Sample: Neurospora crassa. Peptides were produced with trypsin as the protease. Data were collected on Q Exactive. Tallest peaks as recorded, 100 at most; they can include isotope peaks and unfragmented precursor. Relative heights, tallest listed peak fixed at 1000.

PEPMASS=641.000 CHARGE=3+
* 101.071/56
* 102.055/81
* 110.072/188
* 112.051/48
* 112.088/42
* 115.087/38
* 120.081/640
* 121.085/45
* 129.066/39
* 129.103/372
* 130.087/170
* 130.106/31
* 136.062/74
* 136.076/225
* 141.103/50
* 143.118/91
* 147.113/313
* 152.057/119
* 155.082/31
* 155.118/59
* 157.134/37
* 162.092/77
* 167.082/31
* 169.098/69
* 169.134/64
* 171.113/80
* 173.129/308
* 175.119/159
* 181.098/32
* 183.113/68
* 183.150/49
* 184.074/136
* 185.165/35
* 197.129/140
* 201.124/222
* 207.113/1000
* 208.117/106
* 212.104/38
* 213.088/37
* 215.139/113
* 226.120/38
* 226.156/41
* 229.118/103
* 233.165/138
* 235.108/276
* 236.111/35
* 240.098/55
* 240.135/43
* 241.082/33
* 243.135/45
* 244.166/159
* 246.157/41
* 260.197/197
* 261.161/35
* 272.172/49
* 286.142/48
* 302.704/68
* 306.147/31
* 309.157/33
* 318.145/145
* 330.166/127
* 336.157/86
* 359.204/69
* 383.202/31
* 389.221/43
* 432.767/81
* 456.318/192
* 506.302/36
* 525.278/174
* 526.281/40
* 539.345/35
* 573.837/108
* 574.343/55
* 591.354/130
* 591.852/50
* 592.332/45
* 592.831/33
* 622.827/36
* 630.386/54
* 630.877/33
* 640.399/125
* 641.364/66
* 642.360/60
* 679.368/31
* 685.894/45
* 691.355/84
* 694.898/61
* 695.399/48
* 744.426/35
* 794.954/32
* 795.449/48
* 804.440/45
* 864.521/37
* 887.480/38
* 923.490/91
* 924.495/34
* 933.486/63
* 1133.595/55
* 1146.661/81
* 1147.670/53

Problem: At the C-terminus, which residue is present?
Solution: K = lysine.

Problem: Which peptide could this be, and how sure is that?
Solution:
* SFTVELPERPQT[Phospho]PVIK 99%

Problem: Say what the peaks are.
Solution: 101.071 = immonium Q; 102.055 = immonium E; 112.088 = immonium R-NH3; 120.081 = immonium F; 121.085 = immonium F isotope; 129.103 = y1-H2O; 130.087 = y1-NH3; 130.106 = y1-H2O isotope; 147.113 = y1; 207.113 = a2; 208.117 = a2 isotope; 235.108 = b2; 236.111 = b2 isotope; 260.197 = y2; 318.145 = b3-H2O; 330.166 = internal-TVE; 336.157 = b3; 383.202 = y6 2+; 456.318 = y4; 573.837 = y10-H3PO4 2+; 574.343 = y10-H3PO4 2+ isotope; 622.827 = y10 2+; 630.386 = y11-H3PO4 2+; 679.368 = y11 2+; 694.898 = y12-H3PO4 2+; 695.399 = y12-H3PO4 2+ isotope; 744.426 = y13-H3PO4 2+; 794.954 = y14-H3PO4 2+; 795.449 = y14-H3PO4 2+ isotope; 1146.661 = y10-H3PO4; 1147.670 = y10-H3PO4 isotope

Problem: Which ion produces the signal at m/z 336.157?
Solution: The ion observed at m/z 336.157 is b3. It represents the first 3 residues (SFT), charge 1+.

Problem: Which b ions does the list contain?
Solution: b2 and b3.

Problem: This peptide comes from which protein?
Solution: Inheritance of peroxisomes protein 1 (NCU02359, Q7S4W7), residues 178 to 193.